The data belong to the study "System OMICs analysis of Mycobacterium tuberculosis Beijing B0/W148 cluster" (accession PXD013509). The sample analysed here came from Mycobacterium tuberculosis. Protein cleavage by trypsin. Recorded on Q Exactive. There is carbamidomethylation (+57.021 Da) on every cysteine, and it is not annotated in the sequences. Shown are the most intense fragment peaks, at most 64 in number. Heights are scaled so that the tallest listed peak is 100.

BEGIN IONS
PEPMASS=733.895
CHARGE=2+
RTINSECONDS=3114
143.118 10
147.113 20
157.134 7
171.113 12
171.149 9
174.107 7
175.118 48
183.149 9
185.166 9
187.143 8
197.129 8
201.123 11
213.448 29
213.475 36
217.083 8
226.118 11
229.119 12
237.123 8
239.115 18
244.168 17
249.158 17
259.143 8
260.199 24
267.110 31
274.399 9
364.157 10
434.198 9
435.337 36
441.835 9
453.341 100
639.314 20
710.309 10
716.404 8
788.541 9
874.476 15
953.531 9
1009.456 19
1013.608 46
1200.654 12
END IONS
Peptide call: HEGLSADLDAVVLK
Confidence: 90%
Modified residues: none
Monoisotopic mass: 1465.7777 Da
Matched intensity: 17%
Bond coverage: 5 of 13
From protein: Serine/threonine-protein kinase PknB (pknB, P9WI81)
Protein positions: 240-253
Organism: Mycobacterium tuberculosis
Observed mass: 1465.775 Da
Fragment ions: {"147.113": "y1+", "260.199": "y2+", "267.110": "b2+", "710.309": "b7+", "1009.456": "b10+", "239.115": "a2+"}